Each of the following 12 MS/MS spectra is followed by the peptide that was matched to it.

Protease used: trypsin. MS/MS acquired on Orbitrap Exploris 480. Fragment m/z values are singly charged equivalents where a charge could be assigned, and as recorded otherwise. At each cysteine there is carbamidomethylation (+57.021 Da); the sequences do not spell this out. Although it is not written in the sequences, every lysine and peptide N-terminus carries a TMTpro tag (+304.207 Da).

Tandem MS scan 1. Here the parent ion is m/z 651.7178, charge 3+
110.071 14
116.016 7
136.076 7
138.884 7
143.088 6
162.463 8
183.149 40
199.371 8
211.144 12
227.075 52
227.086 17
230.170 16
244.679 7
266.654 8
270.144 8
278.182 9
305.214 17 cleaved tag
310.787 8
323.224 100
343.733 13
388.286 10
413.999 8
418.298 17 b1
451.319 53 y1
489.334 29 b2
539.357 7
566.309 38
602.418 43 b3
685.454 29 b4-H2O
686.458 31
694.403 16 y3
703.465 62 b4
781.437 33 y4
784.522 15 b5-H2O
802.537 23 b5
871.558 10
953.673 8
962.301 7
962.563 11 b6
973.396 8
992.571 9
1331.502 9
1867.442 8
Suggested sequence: IALTVCPLSNEK
Confidence: confident, 99%
Mods: only the fixed ones
Backbone bonds with an ion: 9 of 11
Neutral mass: 1952.132 Da

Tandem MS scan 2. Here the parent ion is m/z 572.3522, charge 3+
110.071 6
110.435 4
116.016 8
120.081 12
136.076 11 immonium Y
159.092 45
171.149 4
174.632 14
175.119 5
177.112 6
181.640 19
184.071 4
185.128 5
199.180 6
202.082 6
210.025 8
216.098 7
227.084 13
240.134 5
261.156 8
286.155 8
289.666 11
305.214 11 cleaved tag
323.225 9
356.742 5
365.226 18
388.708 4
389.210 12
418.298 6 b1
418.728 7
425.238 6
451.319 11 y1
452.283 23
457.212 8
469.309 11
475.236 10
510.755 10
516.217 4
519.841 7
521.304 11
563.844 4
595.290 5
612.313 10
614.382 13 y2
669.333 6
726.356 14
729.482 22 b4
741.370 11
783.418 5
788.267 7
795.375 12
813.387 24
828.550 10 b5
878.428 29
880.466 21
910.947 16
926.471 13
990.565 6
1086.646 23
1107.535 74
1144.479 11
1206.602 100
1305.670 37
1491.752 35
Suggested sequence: LPTLVAMAYK
Confidence: fairly confident, 90%
Mods: only the fixed ones
Backbone bonds with an ion: 5 of 9
Neutral mass: 1714.035 Da

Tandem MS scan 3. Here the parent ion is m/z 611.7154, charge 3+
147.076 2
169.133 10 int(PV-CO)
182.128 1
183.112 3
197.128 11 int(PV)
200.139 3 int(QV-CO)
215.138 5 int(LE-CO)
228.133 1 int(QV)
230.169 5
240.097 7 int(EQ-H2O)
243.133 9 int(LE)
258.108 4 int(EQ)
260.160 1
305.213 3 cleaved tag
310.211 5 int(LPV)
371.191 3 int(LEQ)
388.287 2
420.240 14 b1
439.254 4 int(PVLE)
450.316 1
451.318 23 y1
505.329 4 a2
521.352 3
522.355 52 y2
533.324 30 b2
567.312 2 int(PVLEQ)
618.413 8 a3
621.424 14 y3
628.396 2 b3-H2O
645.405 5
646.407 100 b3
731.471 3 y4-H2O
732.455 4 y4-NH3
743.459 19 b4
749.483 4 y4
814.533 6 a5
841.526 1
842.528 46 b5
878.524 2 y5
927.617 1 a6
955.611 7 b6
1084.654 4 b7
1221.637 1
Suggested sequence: DLLPVLEQVAK
Confidence: confident, 99%
Mods: only the fixed ones
Backbone bonds with an ion: 10 of 10
Neutral mass: 1832.124 Da

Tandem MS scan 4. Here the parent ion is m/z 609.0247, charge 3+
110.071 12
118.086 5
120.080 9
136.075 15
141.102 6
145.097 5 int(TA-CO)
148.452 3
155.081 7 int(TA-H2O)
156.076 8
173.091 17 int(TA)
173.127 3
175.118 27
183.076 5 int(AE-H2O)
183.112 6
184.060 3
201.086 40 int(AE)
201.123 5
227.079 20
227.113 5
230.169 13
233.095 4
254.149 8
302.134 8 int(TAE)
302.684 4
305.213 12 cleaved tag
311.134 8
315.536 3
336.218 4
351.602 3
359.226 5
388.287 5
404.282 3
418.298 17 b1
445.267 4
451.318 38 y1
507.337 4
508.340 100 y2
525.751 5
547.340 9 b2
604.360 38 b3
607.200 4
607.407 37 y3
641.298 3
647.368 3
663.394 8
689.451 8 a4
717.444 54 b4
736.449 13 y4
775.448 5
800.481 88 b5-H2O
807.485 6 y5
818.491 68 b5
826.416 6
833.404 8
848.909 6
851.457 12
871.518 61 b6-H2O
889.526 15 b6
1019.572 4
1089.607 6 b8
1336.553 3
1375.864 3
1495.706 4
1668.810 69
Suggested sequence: IEGITAEAEVGK
Confidence: confident, 99%
Mods: only the fixed ones
Backbone bonds with an ion: 11 of 11
Neutral mass: 1824.052 Da

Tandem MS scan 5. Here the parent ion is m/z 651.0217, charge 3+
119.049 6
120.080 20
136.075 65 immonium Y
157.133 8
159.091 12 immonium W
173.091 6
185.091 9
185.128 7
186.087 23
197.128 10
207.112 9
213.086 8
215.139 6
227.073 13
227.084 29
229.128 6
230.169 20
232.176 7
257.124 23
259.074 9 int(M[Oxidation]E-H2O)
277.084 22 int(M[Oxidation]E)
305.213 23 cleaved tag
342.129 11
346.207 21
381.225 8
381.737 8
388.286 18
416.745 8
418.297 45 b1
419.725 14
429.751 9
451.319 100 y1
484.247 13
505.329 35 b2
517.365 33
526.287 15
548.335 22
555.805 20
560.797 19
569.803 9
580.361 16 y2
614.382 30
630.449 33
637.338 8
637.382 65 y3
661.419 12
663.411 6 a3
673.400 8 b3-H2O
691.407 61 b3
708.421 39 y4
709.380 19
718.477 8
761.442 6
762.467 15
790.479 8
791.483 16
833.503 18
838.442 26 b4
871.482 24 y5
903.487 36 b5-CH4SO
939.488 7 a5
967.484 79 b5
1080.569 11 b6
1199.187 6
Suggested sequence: ISWM[Oxidation]EIYAGEK
Confidence: confident, 99%
Mods: oxidation on M4
Backbone bonds with an ion: 10 of 10
Neutral mass: 1950.043 Da

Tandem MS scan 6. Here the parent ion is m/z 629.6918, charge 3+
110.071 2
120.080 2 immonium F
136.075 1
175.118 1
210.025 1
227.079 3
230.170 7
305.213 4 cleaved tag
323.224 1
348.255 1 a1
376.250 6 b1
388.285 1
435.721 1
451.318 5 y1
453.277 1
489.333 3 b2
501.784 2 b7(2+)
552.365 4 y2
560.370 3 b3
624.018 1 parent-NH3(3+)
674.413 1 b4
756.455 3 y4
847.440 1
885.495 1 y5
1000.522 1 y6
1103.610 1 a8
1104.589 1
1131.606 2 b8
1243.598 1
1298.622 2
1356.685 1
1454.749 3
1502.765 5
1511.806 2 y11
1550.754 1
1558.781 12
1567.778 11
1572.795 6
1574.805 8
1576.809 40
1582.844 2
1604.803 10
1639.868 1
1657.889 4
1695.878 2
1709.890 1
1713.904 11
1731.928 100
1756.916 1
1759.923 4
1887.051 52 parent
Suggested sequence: AIANGRDEGFTK
Confidence: fairly confident, 90%
Mods: only the fixed ones
Backbone bonds with an ion: 9 of 11
Neutral mass: 1886.054 Da

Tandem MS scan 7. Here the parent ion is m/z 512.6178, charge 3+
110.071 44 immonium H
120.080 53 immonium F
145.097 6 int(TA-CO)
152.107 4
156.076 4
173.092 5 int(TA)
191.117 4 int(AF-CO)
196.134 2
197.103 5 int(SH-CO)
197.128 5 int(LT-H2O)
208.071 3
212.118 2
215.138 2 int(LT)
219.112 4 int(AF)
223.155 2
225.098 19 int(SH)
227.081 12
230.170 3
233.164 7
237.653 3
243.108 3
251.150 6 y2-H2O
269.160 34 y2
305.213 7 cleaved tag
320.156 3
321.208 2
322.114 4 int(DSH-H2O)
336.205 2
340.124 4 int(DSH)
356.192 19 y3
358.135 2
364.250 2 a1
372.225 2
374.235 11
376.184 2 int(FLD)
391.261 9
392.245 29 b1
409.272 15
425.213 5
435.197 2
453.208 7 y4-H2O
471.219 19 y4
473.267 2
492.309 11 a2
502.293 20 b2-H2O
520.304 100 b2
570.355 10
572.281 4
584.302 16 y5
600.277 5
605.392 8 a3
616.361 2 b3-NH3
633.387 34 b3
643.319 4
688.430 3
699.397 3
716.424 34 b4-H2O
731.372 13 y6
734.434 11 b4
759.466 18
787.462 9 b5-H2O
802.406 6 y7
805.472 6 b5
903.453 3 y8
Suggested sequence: SQLTAFLDSHL
Confidence: confident, 99%
Mods: only the fixed ones
Backbone bonds with an ion: 9 of 10
Neutral mass: 1534.832 Da

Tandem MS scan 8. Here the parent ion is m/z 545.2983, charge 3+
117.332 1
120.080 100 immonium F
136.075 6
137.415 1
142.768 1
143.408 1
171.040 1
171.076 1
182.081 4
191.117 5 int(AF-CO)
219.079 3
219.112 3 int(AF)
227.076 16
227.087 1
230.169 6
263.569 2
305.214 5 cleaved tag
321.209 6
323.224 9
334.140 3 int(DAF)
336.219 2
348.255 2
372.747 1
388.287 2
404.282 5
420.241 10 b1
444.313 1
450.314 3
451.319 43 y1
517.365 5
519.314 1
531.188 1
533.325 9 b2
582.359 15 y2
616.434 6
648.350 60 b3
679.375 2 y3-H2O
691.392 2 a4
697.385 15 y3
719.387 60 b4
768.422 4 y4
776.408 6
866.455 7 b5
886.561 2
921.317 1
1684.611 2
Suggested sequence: DIDAFADMK
Confidence: confident, 99%
Mods: only the fixed ones
Backbone bonds with an ion: 8 of 8
Neutral mass: 1632.873 Da

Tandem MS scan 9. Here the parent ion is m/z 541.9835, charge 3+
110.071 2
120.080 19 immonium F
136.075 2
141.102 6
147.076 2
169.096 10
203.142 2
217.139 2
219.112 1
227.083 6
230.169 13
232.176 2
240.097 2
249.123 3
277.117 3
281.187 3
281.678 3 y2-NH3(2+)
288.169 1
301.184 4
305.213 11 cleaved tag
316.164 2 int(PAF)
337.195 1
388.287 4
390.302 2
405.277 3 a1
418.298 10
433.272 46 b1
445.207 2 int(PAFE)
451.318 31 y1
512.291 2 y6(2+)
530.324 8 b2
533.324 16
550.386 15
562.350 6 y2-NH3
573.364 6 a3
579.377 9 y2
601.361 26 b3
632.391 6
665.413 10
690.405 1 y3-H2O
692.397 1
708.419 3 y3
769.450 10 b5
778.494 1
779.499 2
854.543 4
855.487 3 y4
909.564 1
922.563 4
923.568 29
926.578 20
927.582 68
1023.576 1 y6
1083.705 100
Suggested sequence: QPAPAFEQK
Confidence: confident, 99%
Mods: only the fixed ones
Backbone bonds with an ion: 7 of 8
Neutral mass: 1622.929 Da

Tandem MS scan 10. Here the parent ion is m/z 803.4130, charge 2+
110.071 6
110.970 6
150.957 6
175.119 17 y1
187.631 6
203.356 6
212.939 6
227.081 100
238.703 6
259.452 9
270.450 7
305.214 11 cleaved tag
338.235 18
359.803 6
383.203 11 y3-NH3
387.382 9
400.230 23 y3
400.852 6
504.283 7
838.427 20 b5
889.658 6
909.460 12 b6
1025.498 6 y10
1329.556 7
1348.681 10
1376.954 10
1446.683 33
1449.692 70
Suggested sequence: FEGEAAPAEPQR
Confidence: fairly confident, 90%
Mods: only the fixed ones
Backbone bonds with an ion: 5 of 11
Neutral mass: 1604.811 Da

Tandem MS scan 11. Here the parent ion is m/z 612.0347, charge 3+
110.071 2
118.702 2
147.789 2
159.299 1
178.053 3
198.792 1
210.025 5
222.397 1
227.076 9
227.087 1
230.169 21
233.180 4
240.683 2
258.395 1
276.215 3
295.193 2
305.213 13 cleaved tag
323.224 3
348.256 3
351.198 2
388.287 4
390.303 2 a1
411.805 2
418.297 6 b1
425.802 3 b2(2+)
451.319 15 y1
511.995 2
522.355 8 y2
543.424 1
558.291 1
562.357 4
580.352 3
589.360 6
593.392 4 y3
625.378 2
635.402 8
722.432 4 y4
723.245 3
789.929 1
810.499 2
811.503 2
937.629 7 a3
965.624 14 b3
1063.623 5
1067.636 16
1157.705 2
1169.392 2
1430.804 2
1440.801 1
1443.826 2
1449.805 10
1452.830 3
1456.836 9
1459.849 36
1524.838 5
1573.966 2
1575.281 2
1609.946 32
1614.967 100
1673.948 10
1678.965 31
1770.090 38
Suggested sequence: LKDM[Oxidation]EAAK
Confidence: fairly confident, 90%
Mods: oxidation on M4
Backbone bonds with an ion: 7 of 7
Neutral mass: 1833.082 Da

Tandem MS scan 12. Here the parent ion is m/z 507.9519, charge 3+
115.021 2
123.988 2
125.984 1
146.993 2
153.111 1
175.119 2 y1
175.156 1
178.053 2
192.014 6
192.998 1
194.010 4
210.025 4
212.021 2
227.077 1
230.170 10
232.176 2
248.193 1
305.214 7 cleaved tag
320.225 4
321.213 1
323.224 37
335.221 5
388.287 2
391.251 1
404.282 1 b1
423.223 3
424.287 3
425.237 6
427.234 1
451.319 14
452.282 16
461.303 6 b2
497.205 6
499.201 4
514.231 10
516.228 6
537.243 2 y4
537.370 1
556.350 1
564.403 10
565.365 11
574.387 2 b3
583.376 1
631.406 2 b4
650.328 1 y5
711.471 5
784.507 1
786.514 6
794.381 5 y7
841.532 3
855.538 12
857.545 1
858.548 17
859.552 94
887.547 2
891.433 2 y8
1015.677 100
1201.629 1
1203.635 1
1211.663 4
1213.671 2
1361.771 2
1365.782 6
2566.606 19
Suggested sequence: VGIGPGSICTTR
Confidence: fairly confident, 90%
Mods: only the fixed ones
Backbone bonds with an ion: 8 of 11
Neutral mass: 1520.834 Da